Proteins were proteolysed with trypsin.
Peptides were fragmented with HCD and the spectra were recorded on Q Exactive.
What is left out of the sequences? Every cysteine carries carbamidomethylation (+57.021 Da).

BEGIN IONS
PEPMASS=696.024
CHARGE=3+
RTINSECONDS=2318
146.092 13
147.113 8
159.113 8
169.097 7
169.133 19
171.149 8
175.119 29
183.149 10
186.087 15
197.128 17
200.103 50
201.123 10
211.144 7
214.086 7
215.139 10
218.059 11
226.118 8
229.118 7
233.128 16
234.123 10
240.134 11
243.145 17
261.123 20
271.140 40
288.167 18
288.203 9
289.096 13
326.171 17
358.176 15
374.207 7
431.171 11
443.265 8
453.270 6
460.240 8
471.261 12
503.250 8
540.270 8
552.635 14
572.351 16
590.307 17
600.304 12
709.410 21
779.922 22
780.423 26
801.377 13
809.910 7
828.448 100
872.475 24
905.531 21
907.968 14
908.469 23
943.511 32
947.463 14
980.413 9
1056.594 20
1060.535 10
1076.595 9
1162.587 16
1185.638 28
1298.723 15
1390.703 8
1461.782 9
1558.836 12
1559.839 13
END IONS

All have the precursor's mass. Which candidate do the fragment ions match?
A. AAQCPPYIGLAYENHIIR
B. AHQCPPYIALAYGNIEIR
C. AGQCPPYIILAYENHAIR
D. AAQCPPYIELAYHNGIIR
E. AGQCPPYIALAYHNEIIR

Final answer: D, AAQCPPYIELAYHNGIIR.

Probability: 0.99
Labelled peaks: 175.119: y_1, 200.103: internal AQ, 233.128: internal PY-28, 243.145: a_3, 261.123: internal PY, 271.140: b_3, 288.203: y_2, 289.096: internal QC, 358.176: internal PPY, 374.207: internal PYI, 431.171: b_4, 471.261: internal PPYI, 503.250: internal PYIE, 572.351: y_5, 600.304: internal PPYIE, 709.410: y_6, 779.922: y_13^2+, 780.423: y_13^2+ M+1, 828.448: y_14^2+, 872.475: y_7, 908.469: y_15^2+, 943.511: y_8, 947.463: b_17-18^2+, 1056.594: y_9, 1185.638: y_10, 1298.723: y_11, 1461.782: y_12, 1558.836: y_13, 1559.839: y_13 M+1